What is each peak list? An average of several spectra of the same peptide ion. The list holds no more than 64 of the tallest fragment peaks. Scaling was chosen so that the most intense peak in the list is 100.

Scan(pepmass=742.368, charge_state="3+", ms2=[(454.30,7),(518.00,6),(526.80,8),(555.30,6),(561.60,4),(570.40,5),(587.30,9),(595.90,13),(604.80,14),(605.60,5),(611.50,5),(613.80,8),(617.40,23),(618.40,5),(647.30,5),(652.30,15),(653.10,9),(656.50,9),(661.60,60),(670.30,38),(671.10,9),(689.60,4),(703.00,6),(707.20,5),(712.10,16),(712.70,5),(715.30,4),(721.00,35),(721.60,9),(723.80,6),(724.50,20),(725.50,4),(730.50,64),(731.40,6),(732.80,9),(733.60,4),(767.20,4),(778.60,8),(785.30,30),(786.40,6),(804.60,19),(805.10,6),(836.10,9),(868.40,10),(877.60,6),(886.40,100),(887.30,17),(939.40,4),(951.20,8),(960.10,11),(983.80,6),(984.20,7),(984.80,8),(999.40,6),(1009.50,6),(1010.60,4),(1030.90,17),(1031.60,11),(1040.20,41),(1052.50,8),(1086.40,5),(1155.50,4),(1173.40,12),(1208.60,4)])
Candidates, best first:
* VIHLQFNSISSITDDTFC(+57.02)K, probability 0.99
Matched peaks: y7 at 886.40; b12-H2O^2 at 661.60; b18^2 at 1040.20; y5 at 670.30; b13^2 at 721.00; y6 at 785.30; y7 M+1 at 887.30; b18-H2O^2 at 1030.90; b13-H2O^2 at 712.10; y5-H2O at 652.30; b11-H2O^2 at 604.80; y10 at 1173.40; b17^2 at 960.10; y7-H2O at 868.40; b15^2 at 836.10; y10^2 at 587.30; b17-H2O^2 at 951.20; b14^2 at 778.60; b9^2 at 526.80; b9 at 1052.50; b11^2 at 613.80; y3 at 454.30; y8 at 999.40; y4 at 555.30; y6 M+1 at 786.40; y9 at 1086.40; b10^2 at 570.40; b11-H2O at 1208.60; b8 at 939.40

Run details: Species of origin: Rattus norvegicus. MS/MS fragmentation: CID. MS2 resolution: low (0.5 m/z tolerance).